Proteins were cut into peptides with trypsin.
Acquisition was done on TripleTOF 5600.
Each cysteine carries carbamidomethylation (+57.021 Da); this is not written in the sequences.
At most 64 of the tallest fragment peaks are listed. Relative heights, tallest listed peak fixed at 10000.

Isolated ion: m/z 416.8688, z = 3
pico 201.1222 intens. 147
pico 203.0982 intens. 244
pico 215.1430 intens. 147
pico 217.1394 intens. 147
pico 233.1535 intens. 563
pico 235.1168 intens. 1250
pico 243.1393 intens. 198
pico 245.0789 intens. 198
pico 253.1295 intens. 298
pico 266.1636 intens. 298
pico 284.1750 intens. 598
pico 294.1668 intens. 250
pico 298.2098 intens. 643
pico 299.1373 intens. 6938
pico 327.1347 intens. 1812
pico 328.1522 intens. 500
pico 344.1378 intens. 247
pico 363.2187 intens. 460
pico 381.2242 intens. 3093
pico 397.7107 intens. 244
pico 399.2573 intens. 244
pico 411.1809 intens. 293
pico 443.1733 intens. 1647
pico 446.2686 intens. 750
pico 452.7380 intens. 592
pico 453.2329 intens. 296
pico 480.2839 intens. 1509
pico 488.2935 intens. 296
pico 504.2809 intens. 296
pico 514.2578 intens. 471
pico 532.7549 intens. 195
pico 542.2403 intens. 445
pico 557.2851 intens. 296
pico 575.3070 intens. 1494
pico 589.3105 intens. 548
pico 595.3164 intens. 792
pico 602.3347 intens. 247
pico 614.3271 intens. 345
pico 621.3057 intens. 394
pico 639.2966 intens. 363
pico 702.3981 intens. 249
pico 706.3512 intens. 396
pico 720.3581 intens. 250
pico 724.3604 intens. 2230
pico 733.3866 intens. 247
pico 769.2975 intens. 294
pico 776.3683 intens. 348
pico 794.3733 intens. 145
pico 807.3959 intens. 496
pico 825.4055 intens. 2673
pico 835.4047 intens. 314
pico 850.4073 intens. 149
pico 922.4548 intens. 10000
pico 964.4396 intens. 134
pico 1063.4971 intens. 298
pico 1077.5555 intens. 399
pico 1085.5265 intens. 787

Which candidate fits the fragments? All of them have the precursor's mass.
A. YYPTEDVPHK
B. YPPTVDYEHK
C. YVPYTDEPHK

Which one? A, YYPTEDVPHK. Totals of matched b and y ions: 10 for A, 2 for B and 3 for C.

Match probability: 0.99
Annotation:
  235.1168 PH internal
  284.1750 y2+
  299.1373 a2+
  327.1347 b2+
  381.2242 y3+
  443.1733 PTED internal
  452.7380 y8-H2O++
  480.2839 y4+
  542.2403 PTEDV internal
  595.3164 y5+
  639.2966 PTEDVP internal
  706.3512 y6-H2O+
  724.3604 y6+
  769.2975 b6+
  807.3959 y7-H2O+
  825.4055 y7+
  922.4548 y8+
  1085.5265 y9+